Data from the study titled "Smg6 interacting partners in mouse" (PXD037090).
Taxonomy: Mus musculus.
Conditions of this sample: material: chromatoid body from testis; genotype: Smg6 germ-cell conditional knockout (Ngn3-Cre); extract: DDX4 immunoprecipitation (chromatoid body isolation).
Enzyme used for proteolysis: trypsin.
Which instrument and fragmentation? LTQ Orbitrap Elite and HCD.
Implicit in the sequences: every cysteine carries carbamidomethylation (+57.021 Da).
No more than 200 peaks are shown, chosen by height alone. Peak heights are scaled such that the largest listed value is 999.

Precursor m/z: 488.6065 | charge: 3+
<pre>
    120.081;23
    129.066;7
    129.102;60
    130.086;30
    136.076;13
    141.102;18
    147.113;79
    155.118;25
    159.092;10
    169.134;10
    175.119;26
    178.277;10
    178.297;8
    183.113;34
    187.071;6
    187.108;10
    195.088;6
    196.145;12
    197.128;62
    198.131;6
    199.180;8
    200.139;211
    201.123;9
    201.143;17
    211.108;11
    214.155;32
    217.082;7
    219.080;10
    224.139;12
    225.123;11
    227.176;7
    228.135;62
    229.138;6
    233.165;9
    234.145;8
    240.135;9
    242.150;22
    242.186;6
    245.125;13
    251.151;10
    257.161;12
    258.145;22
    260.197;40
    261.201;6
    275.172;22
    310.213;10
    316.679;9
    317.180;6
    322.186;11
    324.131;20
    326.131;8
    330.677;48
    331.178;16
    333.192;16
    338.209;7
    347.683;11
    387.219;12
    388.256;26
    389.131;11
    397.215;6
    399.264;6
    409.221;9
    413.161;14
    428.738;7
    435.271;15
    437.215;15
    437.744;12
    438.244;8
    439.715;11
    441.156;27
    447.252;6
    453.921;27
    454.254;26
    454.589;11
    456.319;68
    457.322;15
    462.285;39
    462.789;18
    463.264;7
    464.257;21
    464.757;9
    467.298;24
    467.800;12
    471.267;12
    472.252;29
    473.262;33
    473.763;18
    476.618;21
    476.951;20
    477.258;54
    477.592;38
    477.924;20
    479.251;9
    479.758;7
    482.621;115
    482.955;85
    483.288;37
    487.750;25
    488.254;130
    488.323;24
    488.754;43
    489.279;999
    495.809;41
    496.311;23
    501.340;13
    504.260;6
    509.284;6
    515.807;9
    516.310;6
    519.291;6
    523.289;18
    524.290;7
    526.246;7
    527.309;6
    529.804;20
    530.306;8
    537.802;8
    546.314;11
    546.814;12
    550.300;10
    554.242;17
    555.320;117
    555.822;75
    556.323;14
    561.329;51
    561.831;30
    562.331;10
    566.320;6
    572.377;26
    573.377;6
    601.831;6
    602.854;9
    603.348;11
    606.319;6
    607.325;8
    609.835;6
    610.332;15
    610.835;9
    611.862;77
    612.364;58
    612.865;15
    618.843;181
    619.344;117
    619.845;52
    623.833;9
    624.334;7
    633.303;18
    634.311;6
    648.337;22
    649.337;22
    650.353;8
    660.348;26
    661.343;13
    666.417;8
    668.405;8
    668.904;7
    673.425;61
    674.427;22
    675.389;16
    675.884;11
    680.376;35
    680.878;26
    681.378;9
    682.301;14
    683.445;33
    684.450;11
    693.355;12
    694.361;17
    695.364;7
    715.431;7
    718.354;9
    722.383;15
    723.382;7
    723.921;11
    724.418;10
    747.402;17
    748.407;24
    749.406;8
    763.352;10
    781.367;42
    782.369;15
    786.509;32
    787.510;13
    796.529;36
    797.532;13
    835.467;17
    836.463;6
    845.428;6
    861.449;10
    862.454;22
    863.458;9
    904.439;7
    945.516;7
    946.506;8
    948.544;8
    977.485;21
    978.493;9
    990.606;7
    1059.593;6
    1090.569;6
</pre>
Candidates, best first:
  NIDMGHIQVPVIK: 99%
Calculated monoisotopic mass: 1462.7966 Da
Precursor mass error: +0.7 ppm
Intensity explained: 27%
Bond coverage: 10 of 12
Species: Mus musculus
Matched peaks: {"200.139": "a2", "618.843": "y11++", "619.344": "y11++ 13C", "147.113": "y1", "456.319": "y4", "228.135": "b2", "129.102": "y1-H2O", "619.845": "y11++ 13C2", "561.329": "y10++", "781.367": "b7", "495.809": "y9++", "260.197": "y2", "796.529": "y7", "683.445": "y6", "130.086": "y1-NH3", "561.831": "y10++ 13C", "441.156": "internal-DMGH", "467.298": "y8++", "496.311": "y9++ 13C", "201.143": "a2 13C", "675.389": "y12++", "610.332": "y11-NH3++", "457.322": "y4 13C", "782.369": "b7 13C", "797.532": "y7 13C", "467.800": "y8++ 13C", "684.450": "y6 13C", "211.108": "b2-NH3", "763.352": "b7-H2O", "562.331": "y10++ 13C2", "310.213": "internal-PVI", "610.835": "y11-NH3++ 13C", "666.417": "y6-NH3", "326.131": "b3-NH3", "650.353": "b12-H2O++", "990.606": "y9", "609.835": "y11-H2O++", "242.186": "y2-H2O", "261.201": "y2 13C", "229.138": "b2 13C"}
Probable co-eluting peptide: QLLGEHLTAILQK, charge 3, m/z 488.62; its peaks: b2 242.150, y2 275.172, y3 388.256, y4 501.340, y5 572.377, y6 673.425, y7 786.509